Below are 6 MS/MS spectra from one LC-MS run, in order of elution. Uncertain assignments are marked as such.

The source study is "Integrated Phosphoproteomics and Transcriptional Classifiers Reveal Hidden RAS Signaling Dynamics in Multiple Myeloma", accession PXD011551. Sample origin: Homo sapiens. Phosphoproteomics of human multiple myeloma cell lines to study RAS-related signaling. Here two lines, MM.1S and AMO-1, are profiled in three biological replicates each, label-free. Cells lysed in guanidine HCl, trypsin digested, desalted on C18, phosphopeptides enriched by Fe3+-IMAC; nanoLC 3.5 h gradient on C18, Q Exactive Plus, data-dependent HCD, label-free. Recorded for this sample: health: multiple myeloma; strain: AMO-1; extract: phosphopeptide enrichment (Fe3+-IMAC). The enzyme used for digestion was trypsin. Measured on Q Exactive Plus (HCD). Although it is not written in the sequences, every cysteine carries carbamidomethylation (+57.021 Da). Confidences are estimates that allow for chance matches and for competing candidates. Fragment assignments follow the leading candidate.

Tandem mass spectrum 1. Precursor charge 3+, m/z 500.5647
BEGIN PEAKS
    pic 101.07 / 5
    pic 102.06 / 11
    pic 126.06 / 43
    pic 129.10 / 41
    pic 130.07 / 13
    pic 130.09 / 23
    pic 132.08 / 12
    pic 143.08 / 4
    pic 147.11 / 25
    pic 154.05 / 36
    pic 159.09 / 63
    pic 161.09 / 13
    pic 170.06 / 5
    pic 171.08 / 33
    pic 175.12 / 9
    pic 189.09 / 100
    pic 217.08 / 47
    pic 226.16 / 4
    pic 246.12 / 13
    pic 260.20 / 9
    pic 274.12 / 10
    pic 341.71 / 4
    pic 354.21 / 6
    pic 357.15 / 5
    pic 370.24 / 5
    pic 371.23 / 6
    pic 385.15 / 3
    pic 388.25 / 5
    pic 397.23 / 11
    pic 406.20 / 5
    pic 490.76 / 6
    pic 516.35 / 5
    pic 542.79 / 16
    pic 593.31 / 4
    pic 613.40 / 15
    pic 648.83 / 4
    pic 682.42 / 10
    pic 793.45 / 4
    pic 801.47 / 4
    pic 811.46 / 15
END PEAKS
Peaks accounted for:
147.11  y1
260.20  y2
388.25  y3
516.35  y4
613.40  y5
217.08  b2
129.10  y1-H2O
130.09  y1-NH3
370.24  y3-H2O
371.23  y3-NH3
682.42  y6-H3PO4
341.71  y6-H3PO4²⁺
811.46  y7-H3PO4
542.79  y9-H3PO4²⁺
593.31  y10-H3PO4²⁺
189.09  a2
226.16  internal-PK
246.12  internal-SW-CO
274.12  internal-SW
354.21  internal-PKQ
101.07  Imm-Q
102.06  Imm-E
159.09  Imm-W
Shortlist:
1) SETSWES(ph)PKQIK [0.98]
Organism: Homo sapiens
Measured neutral mass: 1498.672 Da

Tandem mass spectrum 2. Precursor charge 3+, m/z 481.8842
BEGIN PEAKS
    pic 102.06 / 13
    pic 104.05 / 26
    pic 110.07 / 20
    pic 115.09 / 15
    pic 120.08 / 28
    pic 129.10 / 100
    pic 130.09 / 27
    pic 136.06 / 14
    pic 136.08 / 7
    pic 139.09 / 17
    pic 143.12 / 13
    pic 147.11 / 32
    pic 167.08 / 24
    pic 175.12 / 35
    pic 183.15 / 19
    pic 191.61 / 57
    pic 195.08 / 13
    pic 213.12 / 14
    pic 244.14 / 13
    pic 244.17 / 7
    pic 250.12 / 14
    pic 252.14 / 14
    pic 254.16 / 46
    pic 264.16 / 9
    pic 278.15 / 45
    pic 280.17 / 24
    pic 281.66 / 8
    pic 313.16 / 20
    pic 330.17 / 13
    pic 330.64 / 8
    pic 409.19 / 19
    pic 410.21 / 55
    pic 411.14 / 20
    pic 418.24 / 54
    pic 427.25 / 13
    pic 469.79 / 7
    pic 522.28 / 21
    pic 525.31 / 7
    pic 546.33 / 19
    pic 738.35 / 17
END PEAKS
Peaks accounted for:
147.11  y1
278.15  y2
409.19  y3
522.28  y4
738.35  y6
244.14  b2
411.14  b3
129.10  y1-H2O
130.09  y1-NH3
313.16  b3-H3PO4
410.21  b4-H3PO4
330.17  internal-SEL
102.06  Imm-E
104.05  Imm-M
Shortlist:
1) SRS(ph)PPTSELMMK [0.95]
Organism: Homo sapiens
Measured neutral mass: 1442.631 Da

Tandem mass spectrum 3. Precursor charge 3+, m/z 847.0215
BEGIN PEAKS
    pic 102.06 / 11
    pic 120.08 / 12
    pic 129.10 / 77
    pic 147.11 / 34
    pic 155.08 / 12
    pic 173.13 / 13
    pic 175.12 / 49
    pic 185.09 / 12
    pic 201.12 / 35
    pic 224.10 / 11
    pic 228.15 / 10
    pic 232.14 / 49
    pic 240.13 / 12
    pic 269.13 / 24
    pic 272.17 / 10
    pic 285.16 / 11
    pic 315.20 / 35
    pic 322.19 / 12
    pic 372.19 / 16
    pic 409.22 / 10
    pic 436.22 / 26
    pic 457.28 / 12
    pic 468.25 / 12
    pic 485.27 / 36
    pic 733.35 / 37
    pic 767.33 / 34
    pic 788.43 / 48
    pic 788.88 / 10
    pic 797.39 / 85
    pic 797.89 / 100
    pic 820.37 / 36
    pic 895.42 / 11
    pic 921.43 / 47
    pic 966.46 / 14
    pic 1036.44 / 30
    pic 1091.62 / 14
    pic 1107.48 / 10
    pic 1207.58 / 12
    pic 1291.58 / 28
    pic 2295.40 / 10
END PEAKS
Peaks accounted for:
175.12  y1
232.14  y2
733.35  y7
820.37  y8
921.43  y9
1291.58  y13
228.15  b2
102.06  Imm-E
Shortlist:
1) RAS(ph)GLS(ph)TEGATGPSADTSGSELDGR [0.20]
2) RASGLS(ph)T(ph)EGATGPSADTSGSELDGR [0.20]
3) RASGLS(ph)TEGAT(ph)GPSADTSGSELDGR [0.20]
4) RAS(ph)GLST(ph)EGATGPSADTSGSELDGR [0.10]
Same sequence; the site is what is uncertain.
Measured neutral mass: 2538.043 Da

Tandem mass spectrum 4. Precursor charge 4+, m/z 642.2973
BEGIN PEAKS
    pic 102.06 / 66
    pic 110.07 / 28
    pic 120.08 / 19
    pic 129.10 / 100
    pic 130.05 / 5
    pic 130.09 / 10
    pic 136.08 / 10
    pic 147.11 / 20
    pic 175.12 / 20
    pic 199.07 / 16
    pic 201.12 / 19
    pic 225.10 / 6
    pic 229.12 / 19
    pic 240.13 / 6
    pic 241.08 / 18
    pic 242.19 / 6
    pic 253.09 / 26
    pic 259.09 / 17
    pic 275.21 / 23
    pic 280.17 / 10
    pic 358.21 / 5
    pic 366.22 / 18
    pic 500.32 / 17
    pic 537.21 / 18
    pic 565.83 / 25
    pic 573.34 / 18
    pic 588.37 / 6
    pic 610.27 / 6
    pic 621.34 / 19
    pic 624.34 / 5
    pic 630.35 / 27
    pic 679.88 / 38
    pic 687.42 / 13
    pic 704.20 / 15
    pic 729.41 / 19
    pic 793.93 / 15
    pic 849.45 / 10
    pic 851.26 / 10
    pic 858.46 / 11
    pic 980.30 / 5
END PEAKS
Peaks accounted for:
147.11  y1
275.21  y2
588.37  y5
565.83  y10²⁺
630.35  y11²⁺
679.88  y12²⁺
729.41  y13²⁺
793.93  y14²⁺
858.46  y15²⁺
253.09  b2
851.26  b7
980.30  b8
129.10  y1-H2O
130.09  y1-NH3
621.34  y11-H2O²⁺
849.45  y15-H2O²⁺
704.20  b6-H2O
225.10  a2
201.12  internal-EV-CO
229.12  internal-EV
241.08  internal-EE-H2O
242.19  internal-LK
259.09  internal-EE
102.06  Imm-E
110.07  Imm-H
Shortlist:
1) DHS(ph)SQSEEEVVEGEKEVEALKK [0.55]
2) DHSS(ph)QSEEEVVEGEKEVEALKK [0.40]
Same sequence; the site is what is uncertain.
Organism: Homo sapiens
Measured neutral mass: 2565.160 Da

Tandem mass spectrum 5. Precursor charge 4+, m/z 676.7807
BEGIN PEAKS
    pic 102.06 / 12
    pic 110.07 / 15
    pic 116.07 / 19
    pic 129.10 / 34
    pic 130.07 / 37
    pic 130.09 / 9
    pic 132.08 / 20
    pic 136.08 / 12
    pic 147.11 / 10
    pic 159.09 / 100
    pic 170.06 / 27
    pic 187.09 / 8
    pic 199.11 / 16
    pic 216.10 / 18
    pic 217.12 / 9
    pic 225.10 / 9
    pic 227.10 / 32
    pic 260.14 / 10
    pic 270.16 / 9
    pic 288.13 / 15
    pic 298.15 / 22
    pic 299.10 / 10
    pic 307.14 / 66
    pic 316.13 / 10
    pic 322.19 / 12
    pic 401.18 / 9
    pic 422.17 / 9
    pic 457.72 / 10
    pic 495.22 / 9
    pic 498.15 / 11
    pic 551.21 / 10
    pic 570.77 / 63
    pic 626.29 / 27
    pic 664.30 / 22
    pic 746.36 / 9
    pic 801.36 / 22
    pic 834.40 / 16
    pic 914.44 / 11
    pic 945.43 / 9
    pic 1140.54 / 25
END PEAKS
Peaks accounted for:
147.11  y1
307.14  y2
422.17  y3
551.21  y4
664.30  y5
801.36  y6
401.18  y6²⁺
914.44  y7
457.72  y7²⁺
1140.54  y9
570.77  y9²⁺
129.10  y1-H2O
130.09  y1-NH3
626.29  y10-H2O²⁺
298.15  b2-NH3
199.11  internal-EP-CO
227.10  internal-EP
260.14  internal-TW-CO
288.13  internal-TW
316.13  internal-WE
495.22  internal-HLED
102.06  Imm-E
110.07  Imm-H
136.08  Imm-Y
159.09  Imm-W
Shortlist:
1) WKGYTS(ph)DDDTWEPEIHLEDCK [0.35]
2) WKGYTSDDDT(ph)WEPEIHLEDCK [0.20]
3) WKGYT(ph)SDDDTWEPEIHLEDCK [0.15]
4) WKGY(ph)TSDDDTWEPEIHLEDCK [0.15]
Same sequence; the site is what is uncertain.
Organism: Homo sapiens
Measured neutral mass: 2703.094 Da

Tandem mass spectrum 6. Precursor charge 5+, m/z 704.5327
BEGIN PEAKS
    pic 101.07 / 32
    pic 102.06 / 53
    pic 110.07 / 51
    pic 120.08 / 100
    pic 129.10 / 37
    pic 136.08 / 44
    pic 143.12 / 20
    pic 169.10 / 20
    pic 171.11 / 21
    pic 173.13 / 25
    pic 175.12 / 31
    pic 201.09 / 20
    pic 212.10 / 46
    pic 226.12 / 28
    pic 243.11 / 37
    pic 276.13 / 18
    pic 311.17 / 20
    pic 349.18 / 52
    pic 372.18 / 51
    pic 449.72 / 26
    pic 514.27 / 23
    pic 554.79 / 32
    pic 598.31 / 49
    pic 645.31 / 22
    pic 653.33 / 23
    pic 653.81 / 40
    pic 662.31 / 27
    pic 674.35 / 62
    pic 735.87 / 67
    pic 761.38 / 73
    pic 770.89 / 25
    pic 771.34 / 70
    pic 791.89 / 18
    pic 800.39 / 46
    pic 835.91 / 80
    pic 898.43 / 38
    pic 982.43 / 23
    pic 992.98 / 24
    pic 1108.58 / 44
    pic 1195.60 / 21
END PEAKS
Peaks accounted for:
175.12  y1
349.18  y3
674.35  y6
761.38  y7
898.43  y8
449.72  y8²⁺
1108.58  y10
554.79  y10²⁺
1195.60  y11
598.31  y11²⁺
735.87  y13²⁺
800.39  y14²⁺
835.91  y15²⁺
992.98  y19²⁺
653.33  y12-H2O²⁺
653.81  y12-NH3²⁺
791.89  y14-NH3²⁺
771.34  b8-H3PO4
982.43  b10-H3PO4
662.31  b13-H3PO4²⁺
143.12  internal-IG-CO
171.11  internal-IG
201.09  internal-AE
212.10  internal-PN
243.11  internal-NQ
276.13  internal-FQ
311.17  internal-PNV
101.07  Imm-Q
102.06  Imm-E
110.07  Imm-H
120.08  Imm-F
136.08  Imm-Y
Shortlist:
1) S(ph)SHYGGSLPNVNQIGSGLAEFQSPLHSPLDSSR [0.35]
2) SS(ph)HYGGSLPNVNQIGSGLAEFQSPLHSPLDSSR [0.30]
3) SSHYGGS(ph)LPNVNQIGSGLAEFQSPLHSPLDSSR [0.25]
Same sequence; the site is what is uncertain.
Organism: Homo sapiens
Measured neutral mass: 3517.627 Da